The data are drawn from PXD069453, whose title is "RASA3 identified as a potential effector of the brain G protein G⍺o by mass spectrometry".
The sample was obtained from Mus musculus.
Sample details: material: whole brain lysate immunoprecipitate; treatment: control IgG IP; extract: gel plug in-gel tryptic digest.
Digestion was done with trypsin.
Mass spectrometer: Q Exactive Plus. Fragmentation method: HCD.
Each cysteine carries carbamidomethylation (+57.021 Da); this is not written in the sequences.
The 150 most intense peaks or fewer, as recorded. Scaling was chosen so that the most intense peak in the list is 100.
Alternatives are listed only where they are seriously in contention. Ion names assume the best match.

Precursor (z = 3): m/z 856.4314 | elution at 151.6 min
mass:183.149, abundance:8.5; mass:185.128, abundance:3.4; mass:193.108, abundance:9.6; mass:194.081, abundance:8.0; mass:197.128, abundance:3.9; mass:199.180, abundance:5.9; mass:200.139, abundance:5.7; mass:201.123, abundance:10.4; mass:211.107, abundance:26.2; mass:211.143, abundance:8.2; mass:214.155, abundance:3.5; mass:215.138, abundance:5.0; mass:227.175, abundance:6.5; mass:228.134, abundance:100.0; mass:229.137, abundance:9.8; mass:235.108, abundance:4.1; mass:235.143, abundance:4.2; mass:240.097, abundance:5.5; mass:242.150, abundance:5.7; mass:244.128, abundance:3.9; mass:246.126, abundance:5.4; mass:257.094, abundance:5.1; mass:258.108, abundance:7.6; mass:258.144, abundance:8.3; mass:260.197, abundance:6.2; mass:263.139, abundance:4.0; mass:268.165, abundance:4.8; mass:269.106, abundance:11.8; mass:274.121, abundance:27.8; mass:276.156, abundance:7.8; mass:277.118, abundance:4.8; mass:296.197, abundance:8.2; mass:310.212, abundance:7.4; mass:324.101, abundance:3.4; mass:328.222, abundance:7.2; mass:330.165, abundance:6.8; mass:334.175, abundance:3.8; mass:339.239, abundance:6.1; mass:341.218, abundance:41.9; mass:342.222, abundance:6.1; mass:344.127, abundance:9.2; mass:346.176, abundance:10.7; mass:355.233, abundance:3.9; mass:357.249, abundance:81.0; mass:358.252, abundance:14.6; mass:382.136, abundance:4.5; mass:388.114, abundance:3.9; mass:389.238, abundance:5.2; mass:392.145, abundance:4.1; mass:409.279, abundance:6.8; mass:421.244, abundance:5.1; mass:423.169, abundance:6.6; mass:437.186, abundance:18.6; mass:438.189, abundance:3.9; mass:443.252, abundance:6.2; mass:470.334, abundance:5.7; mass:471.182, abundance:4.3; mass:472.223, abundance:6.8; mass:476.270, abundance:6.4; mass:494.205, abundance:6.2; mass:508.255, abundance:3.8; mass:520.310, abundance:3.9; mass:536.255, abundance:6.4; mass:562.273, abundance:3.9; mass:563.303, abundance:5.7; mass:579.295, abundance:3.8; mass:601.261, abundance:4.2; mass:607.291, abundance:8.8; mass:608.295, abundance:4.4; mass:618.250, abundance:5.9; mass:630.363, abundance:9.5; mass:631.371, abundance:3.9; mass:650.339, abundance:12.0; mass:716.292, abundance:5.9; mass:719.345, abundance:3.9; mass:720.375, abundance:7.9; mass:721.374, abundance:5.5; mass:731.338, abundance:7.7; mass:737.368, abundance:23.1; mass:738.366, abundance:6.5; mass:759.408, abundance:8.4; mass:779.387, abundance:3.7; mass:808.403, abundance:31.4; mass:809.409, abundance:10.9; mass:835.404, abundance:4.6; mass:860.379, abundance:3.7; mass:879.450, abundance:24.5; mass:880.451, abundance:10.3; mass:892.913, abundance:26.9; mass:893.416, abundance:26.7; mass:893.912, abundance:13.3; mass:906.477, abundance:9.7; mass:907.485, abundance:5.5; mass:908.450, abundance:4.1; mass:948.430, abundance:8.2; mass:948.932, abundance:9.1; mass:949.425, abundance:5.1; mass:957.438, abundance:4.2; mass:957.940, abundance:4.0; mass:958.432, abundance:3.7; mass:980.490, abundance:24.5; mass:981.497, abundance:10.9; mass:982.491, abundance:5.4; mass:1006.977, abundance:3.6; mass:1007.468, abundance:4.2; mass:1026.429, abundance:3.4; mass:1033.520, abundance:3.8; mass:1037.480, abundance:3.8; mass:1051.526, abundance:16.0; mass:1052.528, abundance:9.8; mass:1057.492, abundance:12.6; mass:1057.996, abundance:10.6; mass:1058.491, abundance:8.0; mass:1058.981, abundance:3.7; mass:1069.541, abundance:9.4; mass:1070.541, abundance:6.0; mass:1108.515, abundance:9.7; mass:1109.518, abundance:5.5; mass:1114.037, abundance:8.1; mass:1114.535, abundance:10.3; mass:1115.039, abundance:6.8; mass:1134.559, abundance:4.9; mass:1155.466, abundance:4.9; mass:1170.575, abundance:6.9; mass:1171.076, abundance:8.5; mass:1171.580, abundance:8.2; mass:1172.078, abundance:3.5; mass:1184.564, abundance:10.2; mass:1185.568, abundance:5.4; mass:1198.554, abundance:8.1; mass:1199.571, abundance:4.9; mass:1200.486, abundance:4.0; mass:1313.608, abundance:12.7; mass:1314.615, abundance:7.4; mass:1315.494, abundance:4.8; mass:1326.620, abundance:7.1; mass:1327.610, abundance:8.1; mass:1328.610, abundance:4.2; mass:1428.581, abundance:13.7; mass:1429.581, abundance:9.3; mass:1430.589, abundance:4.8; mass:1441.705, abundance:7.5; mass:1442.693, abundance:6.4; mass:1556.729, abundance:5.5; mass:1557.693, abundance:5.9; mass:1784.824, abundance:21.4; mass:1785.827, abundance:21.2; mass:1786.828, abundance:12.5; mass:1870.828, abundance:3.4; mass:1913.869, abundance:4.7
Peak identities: 183.149 = int IP-CO; 197.128 = int LT-H2O; 199.180 = int LL-CO; 200.139 = a2; 201.123 = int TV; 211.107 = b2-NH3; 211.143 = int IP; 214.155 = int QL-CO; 215.138 = int LT; 227.175 = int LL; 228.134 = b2; 229.137 = b2 isotope; 242.150 = int QL; 244.128 = int DK; 246.126 = int CI-CO; 258.144 = int KE; 260.197 = y2; 274.121 = int CI; 277.118 = int FE; 310.212 = int LLT-H2O; 328.222 = int LLT; 330.165 = int TVE; 339.239 = y3-H2O; 341.218 = b3; 342.222 = b3 isotope; 344.127 = int PMD; 355.233 = int QLL; 357.249 = y3; 358.252 = y3 isotope; 443.252 = int LTVE; 470.334 = y4; 472.223 = int PMDK; 601.261 = int PMDKE; 630.363 = y5; 631.371 = y5 isotope; 716.292 = int PMDKED; 759.408 = y6; 892.913 = y14++; 893.416 = y14++ isotope; 893.912 = y14++ 2nd isotope; 906.477 = y7; 907.485 = y7 isotope; 948.430 = y15-H2O++; 948.932 = y15-H2O++ isotope; 949.425 = y15-H2O++ 2nd isotope; 957.438 = y15++; 957.940 = y15++ isotope; 1006.977 = y16++; 1051.526 = y8-H2O; 1052.528 = y8-H2O isotope; 1057.492 = y17++; 1057.996 = y17++ isotope; 1058.491 = y17++ 2nd isotope; 1069.541 = y8; 1070.541 = y8 isotope; 1114.037 = y18++; 1114.535 = y18++ isotope; 1115.039 = y18++ 2nd isotope; 1170.575 = y19++; 1171.076 = y19++ isotope; 1171.580 = y19++ 2nd isotope; 1172.078 = y19++ 3rd isotope; 1184.564 = y9; 1185.568 = y9 isotope; 1313.608 = y10; 1314.615 = y10 isotope; 1441.705 = y11; 1556.729 = y12; 1784.824 = y14; 1785.827 = y14 isotope; 1786.828 = y14 2nd isotope; 1913.869 = y15
Match: VQLLTVEPMDKEDYFECIPLK (confidence 0.99)
Chemical formula: C116H183N25O36S2; Monoisotopic mass: 2566.2699 Da; Bonds covered: 17 of 20; Protein match: Calmin (Clmn, Q8C5W0); Residues: 552-572; Residues whose order the peaks leave open: V1-Q2, P8-M9, L20-K21